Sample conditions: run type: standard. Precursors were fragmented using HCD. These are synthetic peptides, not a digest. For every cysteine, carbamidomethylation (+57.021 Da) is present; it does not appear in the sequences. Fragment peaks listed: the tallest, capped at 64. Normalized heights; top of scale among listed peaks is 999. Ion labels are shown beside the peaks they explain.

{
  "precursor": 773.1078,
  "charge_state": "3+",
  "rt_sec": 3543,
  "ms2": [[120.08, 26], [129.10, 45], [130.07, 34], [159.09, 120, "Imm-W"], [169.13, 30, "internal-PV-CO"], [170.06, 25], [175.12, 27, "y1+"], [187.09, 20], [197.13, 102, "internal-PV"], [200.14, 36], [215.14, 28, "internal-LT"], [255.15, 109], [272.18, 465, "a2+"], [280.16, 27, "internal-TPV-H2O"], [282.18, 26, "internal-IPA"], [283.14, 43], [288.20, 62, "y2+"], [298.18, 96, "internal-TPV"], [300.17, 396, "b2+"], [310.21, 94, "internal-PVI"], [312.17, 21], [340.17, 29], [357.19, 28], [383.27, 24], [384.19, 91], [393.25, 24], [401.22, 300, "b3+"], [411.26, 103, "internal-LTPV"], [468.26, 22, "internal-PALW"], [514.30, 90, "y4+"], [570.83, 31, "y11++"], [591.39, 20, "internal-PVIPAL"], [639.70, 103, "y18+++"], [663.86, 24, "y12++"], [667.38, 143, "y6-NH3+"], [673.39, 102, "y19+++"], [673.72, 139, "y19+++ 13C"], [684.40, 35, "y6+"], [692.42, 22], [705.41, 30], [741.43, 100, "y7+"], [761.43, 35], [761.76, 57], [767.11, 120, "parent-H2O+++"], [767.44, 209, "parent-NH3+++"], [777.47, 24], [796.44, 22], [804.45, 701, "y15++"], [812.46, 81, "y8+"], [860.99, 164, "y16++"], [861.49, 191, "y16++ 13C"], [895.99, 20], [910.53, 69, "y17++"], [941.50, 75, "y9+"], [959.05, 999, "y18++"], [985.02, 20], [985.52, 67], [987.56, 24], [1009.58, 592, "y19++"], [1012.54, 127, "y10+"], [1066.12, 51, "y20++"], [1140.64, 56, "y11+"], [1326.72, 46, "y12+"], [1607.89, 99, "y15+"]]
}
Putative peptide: WLTPVIPALWKAEAGGLPELR 0.99
Formula: C111H173N27O27
Mass error: +0.9 ppm
Share of listed intensity explained: 88%
Bonds covered: 16 of 20
Residues whose order the peaks leave open: P7-L9, G16-L17, P18-E19